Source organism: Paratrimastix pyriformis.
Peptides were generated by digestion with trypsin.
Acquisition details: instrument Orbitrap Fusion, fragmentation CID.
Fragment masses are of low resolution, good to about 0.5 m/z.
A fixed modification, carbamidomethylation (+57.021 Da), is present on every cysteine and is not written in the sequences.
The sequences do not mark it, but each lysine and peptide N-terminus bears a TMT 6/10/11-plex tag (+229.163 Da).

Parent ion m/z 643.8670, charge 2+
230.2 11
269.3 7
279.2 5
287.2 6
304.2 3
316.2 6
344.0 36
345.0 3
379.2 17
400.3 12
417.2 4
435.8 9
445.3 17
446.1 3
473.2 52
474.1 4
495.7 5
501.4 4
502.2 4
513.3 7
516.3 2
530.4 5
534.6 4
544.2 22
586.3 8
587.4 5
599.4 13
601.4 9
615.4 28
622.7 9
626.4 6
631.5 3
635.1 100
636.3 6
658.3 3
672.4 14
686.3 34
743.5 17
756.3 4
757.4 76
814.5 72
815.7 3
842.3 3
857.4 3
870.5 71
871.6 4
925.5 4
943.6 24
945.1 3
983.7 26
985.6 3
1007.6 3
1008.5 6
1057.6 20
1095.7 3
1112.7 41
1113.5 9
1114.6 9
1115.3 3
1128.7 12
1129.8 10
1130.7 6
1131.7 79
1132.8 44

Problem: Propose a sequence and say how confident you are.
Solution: NEAAAALLER
Posterior probability: 99%

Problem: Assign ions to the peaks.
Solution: 287.2 is y2-NH3, 304.2 is y2, 316.2 is a1, 344.0 is b1, 400.3 is y3-NH3, 417.2 is y3, 445.3 is a2, 473.2 is b2, 474.1 is b2 13C, 513.3 is y4-NH3, 516.3 is a3, 530.4 is y4, 544.2 is b3, 601.4 is y5, 615.4 is b4, 635.1 is precursor-H2O^2, 672.4 is y6, 686.3 is b5, 743.5 is y7, 757.4 is b6, 814.5 is y8, 870.5 is b7, 871.6 is b7 13C, 925.5 is y9-H2O, 943.6 is y9, 983.7 is b8, 1095.7 is b9-NH3, 1112.7 is b9

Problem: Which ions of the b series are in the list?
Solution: b1, b2, b3, b4, b5, b6, b7, b8 and b9.

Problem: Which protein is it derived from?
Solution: Highly reducing polyketide synthase sdnO (PAPYR_8743, A0ABQ8UFG9), residues 1555 to 1564.